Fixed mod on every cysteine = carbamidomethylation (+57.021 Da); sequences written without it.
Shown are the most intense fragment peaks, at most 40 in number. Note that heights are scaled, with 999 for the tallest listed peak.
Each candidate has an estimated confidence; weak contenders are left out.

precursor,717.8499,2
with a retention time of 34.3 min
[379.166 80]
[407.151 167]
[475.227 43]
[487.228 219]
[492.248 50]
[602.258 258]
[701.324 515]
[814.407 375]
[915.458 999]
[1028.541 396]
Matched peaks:
487.228  y5
602.258  y6 +D
701.324  y7 +V
814.407  y8 +I
915.458  y9 +T
1028.541  y10 +I
Likeliest peptide: GGYEITIVDASN(-17.03)GR [less likely]

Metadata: Sample species: Arabidopsis thaliana. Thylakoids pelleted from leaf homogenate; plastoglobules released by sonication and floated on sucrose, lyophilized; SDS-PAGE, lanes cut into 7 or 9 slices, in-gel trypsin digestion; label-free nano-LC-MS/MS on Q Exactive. The protein sample was treated with trypsin for digestion. Acquisition instrument: Q Exactive.